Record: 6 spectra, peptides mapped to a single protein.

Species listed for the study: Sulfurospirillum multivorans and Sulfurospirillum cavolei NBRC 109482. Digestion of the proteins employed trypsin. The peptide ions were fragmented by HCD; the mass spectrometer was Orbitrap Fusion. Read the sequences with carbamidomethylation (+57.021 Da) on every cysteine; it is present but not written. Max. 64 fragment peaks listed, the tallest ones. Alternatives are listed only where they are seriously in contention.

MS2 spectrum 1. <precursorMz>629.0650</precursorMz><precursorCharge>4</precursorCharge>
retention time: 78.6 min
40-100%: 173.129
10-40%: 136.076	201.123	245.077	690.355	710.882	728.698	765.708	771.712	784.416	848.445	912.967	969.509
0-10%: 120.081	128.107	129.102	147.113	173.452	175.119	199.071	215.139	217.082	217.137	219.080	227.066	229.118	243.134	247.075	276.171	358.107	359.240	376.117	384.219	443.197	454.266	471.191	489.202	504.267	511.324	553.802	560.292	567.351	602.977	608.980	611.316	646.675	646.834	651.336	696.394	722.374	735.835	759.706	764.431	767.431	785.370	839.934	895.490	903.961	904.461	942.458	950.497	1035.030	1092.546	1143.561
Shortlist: {"SIEDMLEQFKADRADYLELAR": "99%"}
Assignments:
  175.119 y(1)
  359.240 y(3)
  764.431 y(6)
  950.497 y(8)
  553.802 y(9)²⁺
  611.316 y(10)²⁺
  646.834 y(11)²⁺
  710.882 y(12)²⁺
  784.416 y(13)²⁺
  848.445 y(14)²⁺
  912.967 y(15)²⁺
  608.980 y(15)³⁺
  969.509 y(16)²⁺
  646.675 y(16)³⁺
  1035.030 y(17)²⁺
  690.355 y(17)³⁺
  1092.546 y(18)²⁺
  728.698 y(18)³⁺
  771.712 y(19)³⁺
  201.123 b(2)
  839.934 y(14)-NH3²⁺
  903.961 y(15)-H2O²⁺
  904.461 y(15)-NH3²⁺
  173.129 a(2)
  215.139 int. IE-CO
  217.082 int. ED-CO
  219.080 int. DM-CO
  227.066 int. ED-H2O
  243.134 int. IE
  245.077 int. ED
  247.075 int. DM
  276.171 int. FK
  358.107 int. EDM-H2O
  376.117 int. EDM
  489.202 int. IEDM
  120.081 F immonium
  136.076 Y immonium

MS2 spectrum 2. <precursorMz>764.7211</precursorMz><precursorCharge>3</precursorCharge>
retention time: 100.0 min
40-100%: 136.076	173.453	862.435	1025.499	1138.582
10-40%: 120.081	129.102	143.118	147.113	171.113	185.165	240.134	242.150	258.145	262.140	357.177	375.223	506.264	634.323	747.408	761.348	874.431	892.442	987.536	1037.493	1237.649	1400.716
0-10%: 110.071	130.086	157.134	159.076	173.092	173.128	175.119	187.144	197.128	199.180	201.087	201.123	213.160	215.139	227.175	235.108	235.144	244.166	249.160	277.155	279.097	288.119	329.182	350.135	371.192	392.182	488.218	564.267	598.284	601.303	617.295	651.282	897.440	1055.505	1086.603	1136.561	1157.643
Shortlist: {"GTVATDAYLYVLYDLQMIDK": "99%"}
Assignments:
  147.113 y(1)
  262.140 y(2)
  375.223 y(3)
  506.264 y(4)
  634.323 y(5)
  747.408 y(6)
  862.435 y(7)
  1025.499 y(8)
  1138.582 y(9)
  1237.649 y(10)
  1400.716 y(11)
  159.076 b(2)
  258.145 b(3)
  329.182 b(4)
  892.442 b(9)
  1055.505 b(10)
  129.102 y(1)-H2O
  130.086 y(1)-NH3
  617.295 y(5)-NH3
  240.134 b(3)-H2O
  598.284 b(7)-H2O
  761.348 b(8)-H2O
  874.431 b(9)-H2O
  1037.493 b(10)-H2O
  1136.561 b(11)-H2O
  143.118 int. VA-CO
  171.113 int. VA
  173.092 int. AT
  173.128 int. TV-CO
  185.165 int. VL-CO
  201.123 int. TV
  213.160 int. VL
  235.108 int. AY
  242.150 int. LQ
  249.160 int. YL-CO
  277.155 int. YL
  279.097 int. YD
  288.119 int. ATD
  350.135 int. DAY
  357.177 int. DLQ
  392.182 int. LYD
  488.218 int. DLQM
  136.076 Y immonium

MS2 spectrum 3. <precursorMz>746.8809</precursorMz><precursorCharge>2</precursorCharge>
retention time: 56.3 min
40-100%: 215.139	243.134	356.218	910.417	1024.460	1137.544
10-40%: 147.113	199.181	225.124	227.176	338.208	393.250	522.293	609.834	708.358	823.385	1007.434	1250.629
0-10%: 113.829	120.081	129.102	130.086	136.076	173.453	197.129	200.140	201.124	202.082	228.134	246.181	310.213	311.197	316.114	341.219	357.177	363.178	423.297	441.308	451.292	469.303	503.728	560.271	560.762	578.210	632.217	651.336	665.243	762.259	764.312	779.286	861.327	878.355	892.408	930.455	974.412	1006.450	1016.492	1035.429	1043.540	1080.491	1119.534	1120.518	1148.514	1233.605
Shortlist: {"ELLLNSDGEEFVK": "99%"}
Assignments:
  147.113 y(1)
  246.181 y(2)
  393.250 y(3)
  522.293 y(4)
  651.336 y(5)
  708.358 y(6)
  823.385 y(7)
  910.417 y(8)
  1024.460 y(9)
  1137.544 y(10)
  1250.629 y(11)
  243.134 b(2)
  356.218 b(3)
  469.303 b(4)
  129.102 y(1)-H2O
  130.086 y(1)-NH3
  892.408 y(8)-H2O
  1006.450 y(9)-H2O
  1007.434 y(9)-NH3
  503.728 y(9)-H2O²⁺
  1119.534 y(10)-H2O
  1120.518 y(10)-NH3
  560.271 y(10)-H2O²⁺
  560.762 y(10)-NH3²⁺
  1233.605 y(11)-NH3
  225.124 b(2)-H2O
  338.208 b(3)-H2O
  451.292 b(4)-H2O
  215.139 a(2)
  441.308 a(4)
  199.181 int. LL-CO
  200.140 int. LN-CO
  202.082 int. NS
  227.176 int. LL
  228.134 int. LN
  316.114 int. GEE
  341.219 int. LLN
  120.081 F immonium

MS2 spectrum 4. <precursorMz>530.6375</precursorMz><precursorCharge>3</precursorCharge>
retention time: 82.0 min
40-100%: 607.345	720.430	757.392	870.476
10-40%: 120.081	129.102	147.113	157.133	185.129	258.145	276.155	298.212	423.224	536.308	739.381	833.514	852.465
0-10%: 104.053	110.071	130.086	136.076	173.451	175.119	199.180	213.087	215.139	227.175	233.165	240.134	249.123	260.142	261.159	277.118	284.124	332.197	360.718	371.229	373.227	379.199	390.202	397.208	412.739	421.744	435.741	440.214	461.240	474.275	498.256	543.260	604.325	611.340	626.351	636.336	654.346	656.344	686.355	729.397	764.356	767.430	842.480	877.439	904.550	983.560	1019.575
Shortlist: {"MKLTPDALIALFEK": "99%"}
Assignments:
  147.113 y(1)
  276.155 y(2)
  423.224 y(3)
  536.308 y(4)
  607.345 y(5)
  720.430 y(6)
  360.718 y(6)²⁺
  833.514 y(7)
  904.550 y(8)
  1019.575 y(9)
  260.142 b(2)
  373.227 b(3)
  474.275 b(4)
  686.355 b(6)
  757.392 b(7)
  379.199 b(7)²⁺
  870.476 b(8)
  435.741 b(8)²⁺
  983.560 b(9)
  129.102 y(1)-H2O
  130.086 y(1)-NH3
  258.145 y(2)-H2O
  739.381 b(7)-H2O
  852.465 b(8)-H2O
  729.397 a(7)
  842.480 a(8)
  157.133 int. AL-CO
  185.129 int. AL
  199.180 int. LI-CO
  213.087 int. PD
  215.139 int. LT
  227.175 int. LI
  233.165 int. LF-CO
  249.123 int. FE-CO
  261.159 int. LF
  277.118 int. FE
  284.124 int. PDA
  298.212 int. ALI
  332.197 int. ALF
  390.202 int. LFE
  397.208 int. PDAL
  461.240 int. ALFE
  104.053 M immonium
  120.081 F immonium

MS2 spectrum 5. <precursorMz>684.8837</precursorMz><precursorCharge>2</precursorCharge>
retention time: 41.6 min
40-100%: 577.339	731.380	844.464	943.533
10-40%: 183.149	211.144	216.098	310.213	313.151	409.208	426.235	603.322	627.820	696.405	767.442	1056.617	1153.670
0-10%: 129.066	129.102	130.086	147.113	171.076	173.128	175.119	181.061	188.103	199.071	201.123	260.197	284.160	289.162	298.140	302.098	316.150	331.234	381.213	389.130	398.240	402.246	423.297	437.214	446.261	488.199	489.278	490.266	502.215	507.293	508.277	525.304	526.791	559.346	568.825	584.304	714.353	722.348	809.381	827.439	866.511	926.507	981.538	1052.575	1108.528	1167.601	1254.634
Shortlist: {"TNPLVIQNSINR": "99%"}
Assignments:
  175.119 y(1)
  289.162 y(2)
  402.246 y(3)
  489.278 y(4)
  603.322 y(5)
  731.380 y(6)
  844.464 y(7)
  943.533 y(8)
  1056.617 y(9)
  1153.670 y(10)
  577.339 y(10)²⁺
  216.098 b(2)
  313.151 b(3)
  426.235 b(4)
  525.304 b(5)
  714.353 y(6)-NH3
  827.439 y(7)-NH3
  926.507 y(8)-NH3
  568.825 y(10)-NH3²⁺
  199.071 b(2)-NH3
  409.208 b(4)-NH3
  507.293 b(5)-H2O
  508.277 b(5)-NH3
  188.103 a(2)
  398.240 a(4)
  173.128 int. SI-CO
  183.149 int. PL-CO
  201.123 int. SI
  211.144 int. PL
  310.213 int. PLV
  423.297 int. PLVI

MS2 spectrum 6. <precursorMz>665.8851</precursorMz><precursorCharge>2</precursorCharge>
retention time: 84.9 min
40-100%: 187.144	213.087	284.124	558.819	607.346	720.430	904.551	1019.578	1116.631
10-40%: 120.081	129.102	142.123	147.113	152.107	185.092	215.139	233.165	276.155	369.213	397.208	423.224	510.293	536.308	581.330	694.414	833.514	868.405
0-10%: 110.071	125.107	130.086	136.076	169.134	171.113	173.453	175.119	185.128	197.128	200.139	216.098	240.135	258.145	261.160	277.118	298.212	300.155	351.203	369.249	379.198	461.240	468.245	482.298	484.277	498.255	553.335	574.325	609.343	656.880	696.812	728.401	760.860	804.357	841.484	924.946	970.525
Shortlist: {"LTPDALIALFEK": "99%"}
Assignments:
  147.113 y(1)
  276.155 y(2)
  423.224 y(3)
  536.308 y(4)
  607.346 y(5)
  720.430 y(6)
  833.514 y(7)
  904.551 y(8)
  1019.578 y(9)
  510.293 y(9)²⁺
  1116.631 y(10)
  558.819 y(10)²⁺
  609.343 y(11)²⁺
  215.139 b(2)
  498.255 b(5)
  129.102 y(1)-H2O
  130.086 y(1)-NH3
  258.145 y(2)-H2O
  197.128 b(2)-H2O
  187.144 a(2)
  656.880 precursor-H2O²⁺
  185.092 int. PD-CO
  185.128 int. AL
  213.087 int. PD
  233.165 int. LF-CO
  261.160 int. LF
  277.118 int. FE
  284.124 int. PDA
  298.212 int. ALI
  300.155 int. DAL
  369.249 int. ALIA
  397.208 int. PDAL
  461.240 int. ALFE
  581.330 int. PDALIA
  120.081 F immonium

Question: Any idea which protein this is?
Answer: Membrane protein (SMUL_0707, A0AA86AJT3, Sulfurospirillum multivorans).

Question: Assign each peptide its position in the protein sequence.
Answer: TNPLVIQNSINR (155-166), SIEDMLEQFKADRADYLELAR (237-257), MKLTPDALIALFEK (261-274), LTPDALIALFEK (263-274), GTVATDAYLYVLYDLQMIDK (280-299), ELLLNSDGEEFVK (302-314).

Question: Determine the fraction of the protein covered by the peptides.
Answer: The coverage comes to 80 of 336 residues, or 24%.